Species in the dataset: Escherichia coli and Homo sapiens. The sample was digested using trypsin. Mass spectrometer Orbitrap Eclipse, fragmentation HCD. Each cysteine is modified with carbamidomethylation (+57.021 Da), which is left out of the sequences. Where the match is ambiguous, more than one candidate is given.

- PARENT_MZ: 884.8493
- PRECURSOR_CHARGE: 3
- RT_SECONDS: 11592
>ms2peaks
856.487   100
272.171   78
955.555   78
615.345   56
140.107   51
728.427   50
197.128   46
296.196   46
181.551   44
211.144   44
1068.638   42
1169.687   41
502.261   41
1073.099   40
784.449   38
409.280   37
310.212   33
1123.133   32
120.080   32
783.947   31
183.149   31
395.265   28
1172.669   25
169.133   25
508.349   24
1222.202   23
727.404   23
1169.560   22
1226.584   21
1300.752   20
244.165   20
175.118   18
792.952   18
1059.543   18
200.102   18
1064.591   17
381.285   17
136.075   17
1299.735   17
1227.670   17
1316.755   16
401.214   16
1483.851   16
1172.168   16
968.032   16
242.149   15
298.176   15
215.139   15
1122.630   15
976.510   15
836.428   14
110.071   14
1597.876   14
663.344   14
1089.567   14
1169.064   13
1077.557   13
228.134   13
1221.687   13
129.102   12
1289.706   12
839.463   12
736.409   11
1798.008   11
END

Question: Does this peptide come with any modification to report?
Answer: Yes. Modification entry: propionylation on K13.

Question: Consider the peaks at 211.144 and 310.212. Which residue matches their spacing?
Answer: The gap equals 99.068 and corresponds to valine (V), which has a residue mass of 99.068.

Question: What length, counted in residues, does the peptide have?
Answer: Peptide length = 23 residues.

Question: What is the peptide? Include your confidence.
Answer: LPVVVPLHSLDEK[Propionyl]TLVQILTEPR
Match confidence: probable

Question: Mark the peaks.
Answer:
| m/z | ion |
|---|---|
| 856.49 | y7+ |
| 272.17 | y2+ |
| 955.56 | y8+ |
| 615.35 | y5+ |
| 728.43 | y6+ |
| 197.13 | int(PV) |
| 296.20 | int(PVV) |
| 211.14 | b2+ |
| 1068.64 | y9+ |
| 1169.69 | y10+ |
| 502.26 | y4+ |
| 1073.10 | y18++ |
| 784.45 | b14-H2O++ iso1 |
| 409.28 | b4+ |
| 310.21 | b3+ |
| 1123.13 | y19++ iso1 |
| 783.95 | b14-H2O++ |
| 183.15 | a2+ |
| 395.27 | int(PVVV) |
| 1172.67 | y20++ iso1 |
| 169.13 | int(PV-CO) |
| 508.35 | b5+ |
| 175.12 | y1+ |
| 792.95 | b14++ |
| 1064.59 | y18-NH3++ |
| 381.29 | a4+ |
| 1299.74 | b12+ |
| 401.21 | y3+ |
| 1483.85 | b13+ |
| 1172.17 | y20++ |
| 968.03 | y16++ |
| 242.15 | int(QI) |
| 215.14 | int(TL) |
| 1122.63 | y19++ |
| 110.07 | Imm-H |
| 1597.88 | y13+ |
| 663.34 | int(PLHSLD) |
| 228.13 | int(VQ) |
| 839.46 | y7-NH3+ |
| 1798.01 | y15+ |

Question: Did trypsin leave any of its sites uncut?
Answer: No missed cleavages.